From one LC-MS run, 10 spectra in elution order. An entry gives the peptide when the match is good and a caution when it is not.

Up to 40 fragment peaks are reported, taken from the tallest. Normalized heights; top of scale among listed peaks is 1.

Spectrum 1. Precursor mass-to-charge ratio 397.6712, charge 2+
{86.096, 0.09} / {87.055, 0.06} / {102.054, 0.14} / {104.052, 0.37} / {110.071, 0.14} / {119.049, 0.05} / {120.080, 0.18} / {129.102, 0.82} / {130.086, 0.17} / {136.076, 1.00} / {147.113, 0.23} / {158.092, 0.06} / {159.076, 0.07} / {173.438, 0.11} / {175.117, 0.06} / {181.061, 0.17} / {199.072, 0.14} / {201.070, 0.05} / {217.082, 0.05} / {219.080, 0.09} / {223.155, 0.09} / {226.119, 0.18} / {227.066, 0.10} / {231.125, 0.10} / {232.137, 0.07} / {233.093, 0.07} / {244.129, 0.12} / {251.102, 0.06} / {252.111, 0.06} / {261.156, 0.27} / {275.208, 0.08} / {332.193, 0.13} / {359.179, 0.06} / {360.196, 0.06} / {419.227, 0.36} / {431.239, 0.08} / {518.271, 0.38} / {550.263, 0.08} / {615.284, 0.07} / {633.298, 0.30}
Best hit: EDMSANK
Assignment confidence: high, 95%
Other contenders: n/a
Formula: C30H51N9O14S; Error: +0.3 ppm
Labelled peaks:
{86.096, 0.09} ? / {87.055, 0.06} imm. N / {102.054, 0.14} a1 / {104.052, 0.37} imm. M / {110.071, 0.14} ? / {119.049, 0.05} ? / {120.080, 0.18} ? / {129.102, 0.82} y1-H2O / {130.086, 0.17} y1-NH3 / {136.076, 1.00} ? / {147.113, 0.23} y1 / {158.092, 0.06} ? / {159.076, 0.07} ? / {173.438, 0.11} ? / {175.117, 0.06} ? / {181.061, 0.17} ? / {199.072, 0.14} ? / {201.070, 0.05} ? / {217.082, 0.05} a2 / {219.080, 0.09} ? / {223.155, 0.09} ? / {226.119, 0.18} ? / {227.066, 0.10} b2-H2O / {231.125, 0.10} ? / {232.137, 0.07} ? / {233.093, 0.07} ? / {244.129, 0.12} y2-NH3 / {251.102, 0.06} ? / {252.111, 0.06} ? / {261.156, 0.27} y2 / {275.208, 0.08} ? / {332.193, 0.13} y3 / {359.179, 0.06} ? / {360.196, 0.06} ? / {419.227, 0.36} y4 / {431.239, 0.08} ? / {518.271, 0.38} ? / {550.263, 0.08} y5 / {615.284, 0.07} ? / {633.298, 0.30} ?

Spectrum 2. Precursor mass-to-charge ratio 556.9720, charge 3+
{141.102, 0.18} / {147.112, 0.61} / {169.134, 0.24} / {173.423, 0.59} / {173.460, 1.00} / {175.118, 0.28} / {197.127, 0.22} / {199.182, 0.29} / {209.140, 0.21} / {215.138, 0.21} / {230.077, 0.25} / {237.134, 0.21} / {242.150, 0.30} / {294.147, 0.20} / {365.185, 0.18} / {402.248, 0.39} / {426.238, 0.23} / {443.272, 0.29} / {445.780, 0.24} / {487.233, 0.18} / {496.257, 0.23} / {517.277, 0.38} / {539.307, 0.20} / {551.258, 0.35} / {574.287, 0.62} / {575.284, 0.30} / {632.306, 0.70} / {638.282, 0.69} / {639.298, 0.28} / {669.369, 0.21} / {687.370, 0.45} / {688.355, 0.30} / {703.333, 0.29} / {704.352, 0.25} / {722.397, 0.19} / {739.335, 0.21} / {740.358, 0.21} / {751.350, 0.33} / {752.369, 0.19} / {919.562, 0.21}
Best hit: ILHKETPVISGEAM(ox)K
Assignment confidence: high, 90%
Other contenders: n/a
Formula: C73H125N19O23S; Error: +1.5 ppm
Labelled peaks:
{141.102, 0.18} ? / {147.112, 0.61} y1 / {169.134, 0.24} ? / {173.423, 0.59} ? / {173.460, 1.00} ? / {175.118, 0.28} ? / {197.127, 0.22} ? / {199.182, 0.29} a2 / {209.140, 0.21} ? / {215.138, 0.21} ? / {230.077, 0.25} ? / {237.134, 0.21} ? / {242.150, 0.30} ? / {294.147, 0.20} y2 / {365.185, 0.18} y3 / {402.248, 0.39} ? / {426.238, 0.23} ? / {443.272, 0.29} ? / {445.780, 0.24} ? / {487.233, 0.18} ? / {496.257, 0.23} ? / {517.277, 0.38} ? / {539.307, 0.20} ? / {551.258, 0.35} ? / {574.287, 0.62} ? / {575.284, 0.30} ? / {632.306, 0.70} ? / {638.282, 0.69} y6 / {639.298, 0.28} ? / {669.369, 0.21} ? / {687.370, 0.45} y7-CH4SO / {688.355, 0.30} ? / {703.333, 0.29} ? / {704.352, 0.25} ? / {722.397, 0.19} ? / {739.335, 0.21} ? / {740.358, 0.21} ? / {751.350, 0.33} ? / {752.369, 0.19} ? / {919.562, 0.21} ?

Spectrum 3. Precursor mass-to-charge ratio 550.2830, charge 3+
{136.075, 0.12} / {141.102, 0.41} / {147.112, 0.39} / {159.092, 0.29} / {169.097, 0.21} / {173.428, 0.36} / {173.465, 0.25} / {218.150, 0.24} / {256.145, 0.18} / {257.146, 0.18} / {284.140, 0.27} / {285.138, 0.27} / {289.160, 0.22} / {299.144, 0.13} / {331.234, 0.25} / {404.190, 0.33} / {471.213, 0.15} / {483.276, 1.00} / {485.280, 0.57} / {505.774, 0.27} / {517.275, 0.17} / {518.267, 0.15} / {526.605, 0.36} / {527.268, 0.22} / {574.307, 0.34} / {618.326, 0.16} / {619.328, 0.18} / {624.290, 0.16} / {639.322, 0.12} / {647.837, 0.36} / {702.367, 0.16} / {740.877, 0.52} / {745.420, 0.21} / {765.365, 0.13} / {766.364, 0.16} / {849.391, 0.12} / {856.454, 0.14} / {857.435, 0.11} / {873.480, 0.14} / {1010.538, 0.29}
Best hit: APWFHHQNGKDIAK
Assignment confidence: very high, 99%
Other contenders: n/a
Formula: C76H109N23O19; Error: +0.1 ppm
Labelled peaks:
{136.075, 0.12} ? / {141.102, 0.41} a2 / {147.112, 0.39} y1 / {159.092, 0.29} imm. W / {169.097, 0.21} b2 / {173.428, 0.36} ? / {173.465, 0.25} ? / {218.150, 0.24} y2 / {256.145, 0.18} internal PW-CO / {257.146, 0.18} ? / {284.140, 0.27} internal PW / {285.138, 0.27} ? / {289.160, 0.22} ? / {299.144, 0.13} ? / {331.234, 0.25} y3 / {404.190, 0.33} ? / {471.213, 0.15} internal WFH / {483.276, 1.00} ? / {485.280, 0.57} ? / {505.774, 0.27} y9++ / {517.275, 0.17} ? / {518.267, 0.15} ? / {526.605, 0.36} y13+++ / {527.268, 0.22} ? / {574.307, 0.34} y10++ / {618.326, 0.16} ? / {619.328, 0.18} ? / {624.290, 0.16} ? / {639.322, 0.12} y11-NH3++ / {647.837, 0.36} y11++ / {702.367, 0.16} ? / {740.877, 0.52} y12++ / {745.420, 0.21} y7 / {765.365, 0.13} ? / {766.364, 0.16} ? / {849.391, 0.12} ? / {856.454, 0.14} y8-NH3 / {857.435, 0.11} ? / {873.480, 0.14} y8 / {1010.538, 0.29} y9
Probable second peptide in the scan: IAM(ox)M(ox)TLDGGR/2 at m/z 548.76, with y3 289.160, y4 404.190, y5 517.275, y6 618.326

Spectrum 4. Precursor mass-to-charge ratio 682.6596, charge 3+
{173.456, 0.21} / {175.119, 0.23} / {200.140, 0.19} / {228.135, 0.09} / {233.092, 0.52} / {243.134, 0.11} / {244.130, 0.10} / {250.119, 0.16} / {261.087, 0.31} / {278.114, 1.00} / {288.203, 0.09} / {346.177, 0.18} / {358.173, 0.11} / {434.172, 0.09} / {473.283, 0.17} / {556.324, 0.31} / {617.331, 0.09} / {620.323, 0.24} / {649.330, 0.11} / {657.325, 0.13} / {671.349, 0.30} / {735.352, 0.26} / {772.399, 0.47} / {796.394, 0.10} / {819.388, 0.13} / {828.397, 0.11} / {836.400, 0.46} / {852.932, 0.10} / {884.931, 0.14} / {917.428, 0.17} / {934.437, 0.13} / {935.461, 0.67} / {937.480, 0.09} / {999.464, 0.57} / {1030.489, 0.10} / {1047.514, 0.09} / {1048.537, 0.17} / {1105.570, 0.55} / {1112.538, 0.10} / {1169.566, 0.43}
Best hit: YNIENDKGIYTDM(ox)NAIR
Assignment confidence: very high, 99%
Other contenders: n/a
Formula: C87H136N24O31S; Error: +2.2 ppm
Labelled peaks:
{173.456, 0.21} ? / {175.119, 0.23} y1 / {200.140, 0.19} internal NI-CO / {228.135, 0.09} internal NI / {233.092, 0.52} ? / {243.134, 0.11} internal IE / {244.130, 0.10} internal DK / {250.119, 0.16} a2 / {261.087, 0.31} b2-NH3 / {278.114, 1.00} b2 / {288.203, 0.09} y2 / {346.177, 0.18} ? / {358.173, 0.11} internal NDK / {434.172, 0.09} ? / {473.283, 0.17} y4 / {556.324, 0.31} y5-CH4SO / {617.331, 0.09} y11-CH4SO++ / {620.323, 0.24} y5 / {649.330, 0.11} y11++ / {657.325, 0.13} ? / {671.349, 0.30} y6-CH4SO / {735.352, 0.26} y6 / {772.399, 0.47} y7-CH4SO / {796.394, 0.10} y14-CH4SO++ / {819.388, 0.13} y14-H2O++ / {828.397, 0.11} y14++ / {836.400, 0.46} y7 / {852.932, 0.10} y15-CH4SO++ / {884.931, 0.14} y15++ / {917.428, 0.17} ? / {934.437, 0.13} b8 / {935.461, 0.67} y8-CH4SO / {937.480, 0.09} ? / {999.464, 0.57} y8 / {1030.489, 0.10} b9-NH3 / {1047.514, 0.09} b9 / {1048.537, 0.17} ? / {1105.570, 0.55} y10-CH4SO / {1112.538, 0.10} y9 / {1169.566, 0.43} y10

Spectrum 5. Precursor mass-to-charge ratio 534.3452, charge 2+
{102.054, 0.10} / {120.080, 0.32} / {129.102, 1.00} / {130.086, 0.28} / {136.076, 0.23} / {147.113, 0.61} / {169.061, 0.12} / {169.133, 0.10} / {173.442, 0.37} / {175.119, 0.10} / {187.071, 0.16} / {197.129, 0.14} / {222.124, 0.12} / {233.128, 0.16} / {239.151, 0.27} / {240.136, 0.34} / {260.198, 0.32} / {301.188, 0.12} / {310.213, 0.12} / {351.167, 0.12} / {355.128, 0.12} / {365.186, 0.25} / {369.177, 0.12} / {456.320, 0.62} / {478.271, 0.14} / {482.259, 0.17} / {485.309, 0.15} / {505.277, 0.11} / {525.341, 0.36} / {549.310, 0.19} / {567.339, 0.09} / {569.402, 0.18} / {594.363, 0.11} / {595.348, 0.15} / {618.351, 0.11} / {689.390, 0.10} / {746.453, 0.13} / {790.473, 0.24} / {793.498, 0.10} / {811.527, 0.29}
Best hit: QKELLPVIK
Assignment confidence: very high, 99%
Other contenders: n/a
Formula: C50H90N12O13; Error: +0.8 ppm
Labelled peaks:
{102.054, 0.10} imm. E / {120.080, 0.32} ? / {129.102, 1.00} y1-H2O / {130.086, 0.28} y1-NH3 / {136.076, 0.23} ? / {147.113, 0.61} y1 / {169.061, 0.12} ? / {169.133, 0.10} internal PV-CO / {173.442, 0.37} ? / {175.119, 0.10} ? / {187.071, 0.16} ? / {197.129, 0.14} internal PV / {222.124, 0.12} ? / {233.128, 0.16} ? / {239.151, 0.27} b2-H2O / {240.136, 0.34} b2-NH3 / {260.198, 0.32} y2 / {301.188, 0.12} ? / {310.213, 0.12} internal LPV / {351.167, 0.12} ? / {355.128, 0.12} ? / {365.186, 0.25} ? / {369.177, 0.12} b3-NH3 / {456.320, 0.62} y4 / {478.271, 0.14} ? / {482.259, 0.17} b4-NH3 / {485.309, 0.15} ? / {505.277, 0.11} ? / {525.341, 0.36} parent-H2O++ / {549.310, 0.19} ? / {567.339, 0.09} ? / {569.402, 0.18} y5 / {594.363, 0.11} b5-H2O / {595.348, 0.15} b5-NH3 / {618.351, 0.11} ? / {689.390, 0.10} ? / {746.453, 0.13} ? / {790.473, 0.24} ? / {793.498, 0.10} ? / {811.527, 0.29} y7

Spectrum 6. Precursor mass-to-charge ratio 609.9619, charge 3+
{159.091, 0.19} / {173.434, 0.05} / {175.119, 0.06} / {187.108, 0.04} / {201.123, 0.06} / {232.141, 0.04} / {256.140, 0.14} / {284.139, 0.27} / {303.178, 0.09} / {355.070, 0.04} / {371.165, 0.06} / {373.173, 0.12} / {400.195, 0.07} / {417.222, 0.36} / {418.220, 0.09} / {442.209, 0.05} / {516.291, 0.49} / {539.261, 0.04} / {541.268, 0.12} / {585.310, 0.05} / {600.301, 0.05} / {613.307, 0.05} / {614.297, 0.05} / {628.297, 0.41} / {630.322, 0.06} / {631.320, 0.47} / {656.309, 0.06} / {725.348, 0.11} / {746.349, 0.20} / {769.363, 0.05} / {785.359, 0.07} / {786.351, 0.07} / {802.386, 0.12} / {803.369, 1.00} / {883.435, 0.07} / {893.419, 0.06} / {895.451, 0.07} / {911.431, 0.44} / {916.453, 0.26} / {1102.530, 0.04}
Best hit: no reliable match
Part of the spectrum fits: KEDPASPWLGDNVNAGR/3 at m/z 609.30, with y1 175.119, y2 232.141, y3 303.178, b3 373.173, y4 417.222, y5 516.291, b6 628.297, b7 725.348, b8 911.431

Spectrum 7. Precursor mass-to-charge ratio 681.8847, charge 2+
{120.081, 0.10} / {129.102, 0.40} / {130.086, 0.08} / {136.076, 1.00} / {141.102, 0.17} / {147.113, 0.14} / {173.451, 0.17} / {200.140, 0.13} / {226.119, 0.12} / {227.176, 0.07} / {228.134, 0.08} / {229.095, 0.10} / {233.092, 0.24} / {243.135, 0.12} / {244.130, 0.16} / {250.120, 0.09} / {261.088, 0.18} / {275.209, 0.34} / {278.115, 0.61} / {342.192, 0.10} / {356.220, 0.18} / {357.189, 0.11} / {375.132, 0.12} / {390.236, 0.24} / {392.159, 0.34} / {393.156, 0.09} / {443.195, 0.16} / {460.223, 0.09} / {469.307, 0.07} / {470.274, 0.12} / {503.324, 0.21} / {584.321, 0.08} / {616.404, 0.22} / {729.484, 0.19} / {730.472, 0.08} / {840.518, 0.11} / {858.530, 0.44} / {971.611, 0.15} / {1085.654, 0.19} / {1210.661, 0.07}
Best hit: YNNIEIIIDKK
Assignment confidence: very high, 99%
Other contenders: n/a
Formula: C62H103N15O19; Error: -0.5 ppm
Labelled peaks:
{120.081, 0.10} ? / {129.102, 0.40} y1-H2O / {130.086, 0.08} y1-NH3 / {136.076, 1.00} imm. Y / {141.102, 0.17} ? / {147.113, 0.14} y1 / {173.451, 0.17} ? / {200.140, 0.13} internal NI-CO / {226.119, 0.12} ? / {227.176, 0.07} internal II / {228.134, 0.08} internal NI / {229.095, 0.10} internal NN / {233.092, 0.24} ? / {243.135, 0.12} internal IE / {244.130, 0.16} internal DK / {250.120, 0.09} a2 / {261.088, 0.18} b2-NH3 / {275.209, 0.34} y2 / {278.115, 0.61} b2 / {342.192, 0.10} ? / {356.220, 0.18} internal IEI / {357.189, 0.11} ? / {375.132, 0.12} b3-NH3 / {390.236, 0.24} y3 / {392.159, 0.34} b3 / {393.156, 0.09} ? / {443.195, 0.16} ? / {460.223, 0.09} ? / {469.307, 0.07} ? / {470.274, 0.12} ? / {503.324, 0.21} y4 / {584.321, 0.08} ? / {616.404, 0.22} y5 / {729.484, 0.19} y6 / {730.472, 0.08} ? / {840.518, 0.11} y7-H2O / {858.530, 0.44} y7 / {971.611, 0.15} y8 / {1085.654, 0.19} y9 / {1210.661, 0.07} ?

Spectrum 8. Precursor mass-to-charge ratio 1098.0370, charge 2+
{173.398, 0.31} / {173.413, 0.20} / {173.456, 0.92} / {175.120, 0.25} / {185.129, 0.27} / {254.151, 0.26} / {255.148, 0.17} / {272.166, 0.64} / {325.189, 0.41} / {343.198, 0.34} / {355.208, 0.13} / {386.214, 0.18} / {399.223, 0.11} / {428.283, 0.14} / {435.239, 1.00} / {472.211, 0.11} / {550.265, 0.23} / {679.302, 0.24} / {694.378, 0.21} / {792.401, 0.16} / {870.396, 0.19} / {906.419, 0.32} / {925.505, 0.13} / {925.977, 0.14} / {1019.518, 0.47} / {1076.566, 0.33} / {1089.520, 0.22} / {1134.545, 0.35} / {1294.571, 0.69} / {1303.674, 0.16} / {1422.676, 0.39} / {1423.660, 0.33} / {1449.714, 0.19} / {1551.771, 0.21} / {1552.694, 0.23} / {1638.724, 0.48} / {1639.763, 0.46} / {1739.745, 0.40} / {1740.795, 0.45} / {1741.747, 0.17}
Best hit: LASALTSEKC(cam)DINLEDYPR
Assignment confidence: very high, 99%
Other contenders: n/a
Formula: C93H151N25O34S; Error: +0.8 ppm
Labelled peaks:
{173.398, 0.31} ? / {173.413, 0.20} ? / {173.456, 0.92} ? / {175.120, 0.25} y1 / {185.129, 0.27} b2 / {254.151, 0.26} b3-H2O / {255.148, 0.17} y2-NH3 / {272.166, 0.64} ? / {325.189, 0.41} b4-H2O / {343.198, 0.34} b4 / {355.208, 0.13} ? / {386.214, 0.18} ? / {399.223, 0.11} ? / {428.283, 0.14} ? / {435.239, 1.00} y3 / {472.211, 0.11} ? / {550.265, 0.23} y4 / {679.302, 0.24} y5 / {694.378, 0.21} ? / {792.401, 0.16} y6 / {870.396, 0.19} y14++ / {906.419, 0.32} y7 / {925.505, 0.13} ? / {925.977, 0.14} ? / {1019.518, 0.47} y8 / {1076.566, 0.33} ? / {1089.520, 0.22} parent-NH3++ / {1134.545, 0.35} y9 / {1294.571, 0.69} y10 / {1303.674, 0.16} ? / {1422.676, 0.39} y11 / {1423.660, 0.33} ? / {1449.714, 0.19} ? / {1551.771, 0.21} ? / {1552.694, 0.23} ? / {1638.724, 0.48} y13 / {1639.763, 0.46} ? / {1739.745, 0.40} ? / {1740.795, 0.45} ? / {1741.747, 0.17} ?

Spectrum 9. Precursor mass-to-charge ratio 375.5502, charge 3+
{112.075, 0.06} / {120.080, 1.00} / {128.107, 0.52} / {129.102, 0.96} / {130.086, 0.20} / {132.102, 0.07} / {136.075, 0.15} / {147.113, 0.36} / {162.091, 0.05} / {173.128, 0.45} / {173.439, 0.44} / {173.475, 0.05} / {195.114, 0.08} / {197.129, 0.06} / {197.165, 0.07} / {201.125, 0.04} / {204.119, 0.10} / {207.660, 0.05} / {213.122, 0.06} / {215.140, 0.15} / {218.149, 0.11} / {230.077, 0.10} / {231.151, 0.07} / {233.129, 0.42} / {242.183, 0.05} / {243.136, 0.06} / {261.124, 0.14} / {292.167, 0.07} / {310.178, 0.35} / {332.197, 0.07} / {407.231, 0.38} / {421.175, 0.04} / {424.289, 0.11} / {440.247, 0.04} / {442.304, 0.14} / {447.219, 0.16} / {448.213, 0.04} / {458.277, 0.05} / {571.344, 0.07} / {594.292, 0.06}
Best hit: SLKIEFPYK
Assignment confidence: high, 90%
Other contenders: n/a
Formula: C55H85N11O14; Error: +0.9 ppm
Labelled peaks:
{112.075, 0.06} ? / {120.080, 1.00} imm. F / {128.107, 0.52} ? / {129.102, 0.96} y1-H2O / {130.086, 0.20} y1-NH3 / {132.102, 0.07} ? / {136.075, 0.15} imm. Y / {147.113, 0.36} y1 / {162.091, 0.05} ? / {173.128, 0.45} a2 / {173.439, 0.44} ? / {173.475, 0.05} ? / {195.114, 0.08} ? / {197.129, 0.06} ? / {197.165, 0.07} ? / {201.125, 0.04} b2 / {204.119, 0.10} y3++ / {207.660, 0.05} ? / {213.122, 0.06} ? / {215.140, 0.15} internal IE-CO / {218.149, 0.11} ? / {230.077, 0.10} ? / {231.151, 0.07} ? / {233.129, 0.42} internal PY-CO / {242.183, 0.05} ? / {243.136, 0.06} internal IE / {261.124, 0.14} internal PY / {292.167, 0.07} y2-H2O / {310.178, 0.35} y2 / {332.197, 0.07} ? / {407.231, 0.38} y3 / {421.175, 0.04} ? / {424.289, 0.11} ? / {440.247, 0.04} ? / {442.304, 0.14} b4 / {447.219, 0.16} ? / {448.213, 0.04} ? / {458.277, 0.05} ? / {571.344, 0.07} b5 / {594.292, 0.06} ?

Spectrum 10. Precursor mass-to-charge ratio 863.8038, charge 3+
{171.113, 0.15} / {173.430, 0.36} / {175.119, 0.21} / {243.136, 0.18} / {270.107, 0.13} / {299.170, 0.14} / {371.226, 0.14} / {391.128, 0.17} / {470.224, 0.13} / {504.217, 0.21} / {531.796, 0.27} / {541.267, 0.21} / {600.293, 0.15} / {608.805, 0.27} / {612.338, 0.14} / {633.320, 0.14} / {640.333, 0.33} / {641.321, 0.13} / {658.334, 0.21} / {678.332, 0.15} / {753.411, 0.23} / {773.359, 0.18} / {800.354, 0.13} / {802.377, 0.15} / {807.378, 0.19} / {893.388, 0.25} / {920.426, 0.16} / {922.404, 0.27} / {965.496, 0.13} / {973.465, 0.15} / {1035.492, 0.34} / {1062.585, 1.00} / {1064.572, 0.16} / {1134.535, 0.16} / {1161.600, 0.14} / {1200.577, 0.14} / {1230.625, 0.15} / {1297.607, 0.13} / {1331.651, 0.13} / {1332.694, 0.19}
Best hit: KELNNM(ox)INKDVLVPGDSIAVLYK
Assignment confidence: low, 60%
Other contenders: n/a
Labelled peaks:
{171.113, 0.15} ? / {173.430, 0.36} ? / {175.119, 0.21} ? / {243.136, 0.18} b4++ / {270.107, 0.13} internal PGD / {299.170, 0.14} ? / {371.226, 0.14} b3 / {391.128, 0.17} ? / {470.224, 0.13} internal PGDSI / {504.217, 0.21} ? / {531.796, 0.27} y10++ / {541.267, 0.21} ? / {600.293, 0.15} b10-NH3++ / {608.805, 0.27} b10++ / {612.338, 0.14} ? / {633.320, 0.14} ? / {640.333, 0.33} ? / {641.321, 0.13} ? / {658.334, 0.21} b11++ / {678.332, 0.15} ? / {753.411, 0.23} ? / {773.359, 0.18} ? / {800.354, 0.13} ? / {802.377, 0.15} ? / {807.378, 0.19} ? / {893.388, 0.25} ? / {920.426, 0.16} ? / {922.404, 0.27} ? / {965.496, 0.13} ? / {973.465, 0.15} b8 / {1035.492, 0.34} ? / {1062.585, 1.00} y10 / {1064.572, 0.16} ? / {1134.535, 0.16} ? / {1161.600, 0.14} ? / {1200.577, 0.14} ? / {1230.625, 0.15} ? / {1297.607, 0.13} ? / {1331.651, 0.13} ? / {1332.694, 0.19} ?

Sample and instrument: Species of origin: Fusobacterium nucleatum subsp. nucleatum ATCC 23726. Sample conditions: strain: ATCC 23726. For digestion, trypsin was used. The instrument in this experiment was Orbitrap Fusion; ions were fragmented by HCD.